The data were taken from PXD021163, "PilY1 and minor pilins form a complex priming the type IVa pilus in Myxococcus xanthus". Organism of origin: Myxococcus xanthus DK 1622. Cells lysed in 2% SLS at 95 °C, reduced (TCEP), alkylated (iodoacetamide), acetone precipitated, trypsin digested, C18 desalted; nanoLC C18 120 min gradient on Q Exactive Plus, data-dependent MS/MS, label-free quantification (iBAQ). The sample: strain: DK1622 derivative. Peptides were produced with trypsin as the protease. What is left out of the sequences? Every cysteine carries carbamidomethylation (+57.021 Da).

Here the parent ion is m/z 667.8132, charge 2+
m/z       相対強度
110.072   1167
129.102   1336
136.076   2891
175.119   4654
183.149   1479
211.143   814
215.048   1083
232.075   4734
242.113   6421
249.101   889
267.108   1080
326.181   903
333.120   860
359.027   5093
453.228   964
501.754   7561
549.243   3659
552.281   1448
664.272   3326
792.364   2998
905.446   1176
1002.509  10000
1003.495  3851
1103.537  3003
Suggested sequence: ACTPLKDMNER
Posterior probability: 99%
Other contenders: -
Modifications: only the fixed ones; Molecular formula: C53H91N17O19S2; Organism: Myxococcus xanthus; Observed mass: 1333.612 Da
Labelled peaks: 175.119 y1, 549.243 y4, 664.272 y5, 792.364 y6, 905.446 y7, 453.228 y7 2+, 1002.509 y8, 501.754 y8 2+, 1103.537 y9, 552.281 y9 2+, 232.075 b2, 333.120 b3, 183.149 int. PL-CO, 211.143 int. PL